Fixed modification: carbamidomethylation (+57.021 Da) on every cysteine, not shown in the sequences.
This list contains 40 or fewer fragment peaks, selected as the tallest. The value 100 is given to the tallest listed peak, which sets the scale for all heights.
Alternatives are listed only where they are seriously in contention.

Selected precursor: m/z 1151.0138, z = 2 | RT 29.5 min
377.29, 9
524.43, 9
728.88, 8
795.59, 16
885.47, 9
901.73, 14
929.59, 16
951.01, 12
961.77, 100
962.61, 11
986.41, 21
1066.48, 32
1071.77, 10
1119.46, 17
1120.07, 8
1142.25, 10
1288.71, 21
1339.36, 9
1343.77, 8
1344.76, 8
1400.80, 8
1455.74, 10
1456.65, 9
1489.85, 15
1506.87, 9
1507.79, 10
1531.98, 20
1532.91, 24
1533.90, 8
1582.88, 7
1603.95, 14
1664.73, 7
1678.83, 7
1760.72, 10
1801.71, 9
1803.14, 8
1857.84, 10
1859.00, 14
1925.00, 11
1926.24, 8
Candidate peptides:
1. VACIGPTGEQGCLYSAIM[Oxidation]N[Deamidated]DK: 0.95
Modified residues: oxidation on M18 and deamidation on N19
Molecular formula: C95H153N25O35S3
Precursor mass error: +0.3 ppm
Intensity explained: 35%
Bonds covered: 10 of 20
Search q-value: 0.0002
Residues whose order the peaks leave open: V1-C3, G5-E9, G11-C12, S15-A16, N19-K21
Annotated peaks: 377.29 y3; 524.43 y4; 795.59 y7; 1071.77 y9; 1288.71 y11; 1857.84 y17; 929.59 y17^2; 986.41 y18^2; 885.47 b9; 1343.77 b13; 1506.87 b14; 1664.73 b16; 1925.00 b18; 1489.85 b14-NH3; 1142.25 parent-H2O^2; 1344.76 b13 M+1; 1507.79 b14 M+1

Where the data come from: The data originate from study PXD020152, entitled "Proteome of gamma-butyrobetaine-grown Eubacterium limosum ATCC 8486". The sample comes from Eubacterium limosum. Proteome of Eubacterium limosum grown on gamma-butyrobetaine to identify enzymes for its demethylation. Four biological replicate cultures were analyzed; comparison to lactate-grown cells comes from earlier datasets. Recorded for this sample: strain: ATCC 8486; genome: CP019962.1; material: cells; treatment: gamma-butyrobetaine as growth substrate; dose: 50 mM; medium: defined anaerobic low salt medium. The peptides result from digestion with trypsin. Recorded on Orbitrap Fusion. Fragment tolerance: 0.5 m/z.